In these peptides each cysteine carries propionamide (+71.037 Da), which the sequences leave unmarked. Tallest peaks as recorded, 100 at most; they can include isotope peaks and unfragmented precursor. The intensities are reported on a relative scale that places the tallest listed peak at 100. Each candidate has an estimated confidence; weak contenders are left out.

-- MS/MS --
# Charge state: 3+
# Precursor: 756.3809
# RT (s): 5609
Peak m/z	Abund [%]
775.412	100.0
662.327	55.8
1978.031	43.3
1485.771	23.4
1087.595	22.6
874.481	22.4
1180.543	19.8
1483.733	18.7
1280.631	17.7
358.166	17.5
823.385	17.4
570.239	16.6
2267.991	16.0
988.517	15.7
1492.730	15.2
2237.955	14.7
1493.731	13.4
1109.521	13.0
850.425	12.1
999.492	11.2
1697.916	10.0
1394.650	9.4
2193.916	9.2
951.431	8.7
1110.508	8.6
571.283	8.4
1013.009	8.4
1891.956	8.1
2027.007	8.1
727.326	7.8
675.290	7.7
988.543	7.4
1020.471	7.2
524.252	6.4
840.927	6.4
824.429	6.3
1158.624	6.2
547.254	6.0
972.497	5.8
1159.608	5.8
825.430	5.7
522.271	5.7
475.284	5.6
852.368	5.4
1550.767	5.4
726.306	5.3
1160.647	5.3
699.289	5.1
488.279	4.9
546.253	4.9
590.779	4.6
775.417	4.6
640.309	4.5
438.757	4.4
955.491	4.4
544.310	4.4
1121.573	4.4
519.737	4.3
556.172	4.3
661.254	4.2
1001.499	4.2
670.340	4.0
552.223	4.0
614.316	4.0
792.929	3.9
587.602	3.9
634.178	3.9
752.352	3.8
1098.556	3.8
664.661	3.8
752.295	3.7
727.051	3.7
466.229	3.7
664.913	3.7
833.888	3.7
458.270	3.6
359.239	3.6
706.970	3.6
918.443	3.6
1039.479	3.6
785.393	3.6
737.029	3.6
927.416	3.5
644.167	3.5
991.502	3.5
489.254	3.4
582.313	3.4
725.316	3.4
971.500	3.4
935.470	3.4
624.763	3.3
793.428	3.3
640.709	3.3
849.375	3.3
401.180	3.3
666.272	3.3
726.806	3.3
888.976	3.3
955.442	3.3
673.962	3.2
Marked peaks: y3 359.239, y4 488.279, y5 662.327, y6 775.412, y7 874.481, y8 988.517, y9 1087.595, y9^2 544.310, y10 1158.624, y16 1697.916, y18^2 955.491, y19^2 1013.009, b3 358.166, b5 570.239, b8 823.385, b9 951.431, b11 1109.521, b12 1180.543, b15 1492.730, y8-17 971.500, y16-17^2 840.927, y18-18 1891.956, b5-18 552.223, b10-18 1020.471, int. PDPGV 466.229, b15 iso1 1493.731
Leading candidate: LEDPDPGVQSAAVNVICELAR [0.99]
Modifications: only the fixed ones; Chemical formula: C96H159N27O34S; Calculated monoisotopic mass: 2266.1263 Da; Matched intensity: 47%; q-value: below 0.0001; From protein: AP-3 complex subunit delta-1 (AP3D1, O14617); Protein positions: 192-212; Organism: Homo sapiens; Observed mass: 2266.121 Da; Order taken from the database: L1-E2, P4-D5, P6-V8, S10-A11, L19-R21

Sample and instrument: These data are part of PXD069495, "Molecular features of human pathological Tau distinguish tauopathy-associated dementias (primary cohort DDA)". Derived from Homo sapiens. The sample: material: cerebral cortex; clinical group: chronic traumatic encephalopathy; extract: sarkosyl-insoluble fraction. Peptides were produced with trypsin as the protease. Mass spectrometer: timsTOF Pro.